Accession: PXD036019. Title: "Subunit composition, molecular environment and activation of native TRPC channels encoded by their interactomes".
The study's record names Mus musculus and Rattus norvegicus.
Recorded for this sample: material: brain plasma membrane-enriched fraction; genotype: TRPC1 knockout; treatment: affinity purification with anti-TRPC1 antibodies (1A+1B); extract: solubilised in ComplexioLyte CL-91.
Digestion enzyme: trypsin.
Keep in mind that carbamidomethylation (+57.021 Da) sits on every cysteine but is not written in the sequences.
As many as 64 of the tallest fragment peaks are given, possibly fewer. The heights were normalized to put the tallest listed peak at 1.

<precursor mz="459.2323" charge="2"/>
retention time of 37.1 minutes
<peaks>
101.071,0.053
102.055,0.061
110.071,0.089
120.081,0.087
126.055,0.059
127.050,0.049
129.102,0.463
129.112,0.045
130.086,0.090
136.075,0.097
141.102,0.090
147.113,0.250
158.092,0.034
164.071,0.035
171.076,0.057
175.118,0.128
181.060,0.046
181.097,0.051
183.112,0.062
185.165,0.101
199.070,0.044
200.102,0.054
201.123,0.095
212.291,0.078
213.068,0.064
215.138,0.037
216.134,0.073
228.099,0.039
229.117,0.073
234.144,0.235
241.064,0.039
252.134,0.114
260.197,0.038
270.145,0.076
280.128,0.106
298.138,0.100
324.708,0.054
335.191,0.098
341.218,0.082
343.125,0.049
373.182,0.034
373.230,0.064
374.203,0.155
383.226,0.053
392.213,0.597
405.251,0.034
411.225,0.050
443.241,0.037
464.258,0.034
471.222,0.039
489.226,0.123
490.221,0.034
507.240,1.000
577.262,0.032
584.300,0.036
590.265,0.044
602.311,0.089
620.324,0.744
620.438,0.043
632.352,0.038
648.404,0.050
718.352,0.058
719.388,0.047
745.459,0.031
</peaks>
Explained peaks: {"147.113": "y1 +K", "234.144": "y2 +S", "335.191": "y3 +T", "392.213": "y4 +G", "507.240": "y5 +D", "620.324": "y6 +L", "719.388": "y7 +V", "199.070": "b2 +(pyro)-QS", "298.138": "b3 +V", "411.225": "b4 +L", "129.102": "y1-H2O", "130.086": "y1-NH3", "216.134": "y2-H2O", "374.203": "y4-H2O", "489.226": "y5-H2O", "602.311": "y6-H2O", "181.060": "b2-H2O", "280.128": "b3-H2O", "171.076": "a2", "270.145": "a3", "383.226": "a4", "201.123": "int. LD-CO", "229.117": "int. LD", "101.071": "immonium Q", "490.221": "y5-H2O isotope"}
Rank 1: (pyro)-QSVLDGTSK
Est. probability: 99%
PTMs: cyclisation to pyroglutamate on the N-terminus
Chemical formula: C38H64N10O16
Calculated monoisotopic mass: 916.4502 Da
Precursor error: -0.1 ppm
Cleavages seen: 7 of 8
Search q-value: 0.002
Neutral mass: 916.450 Da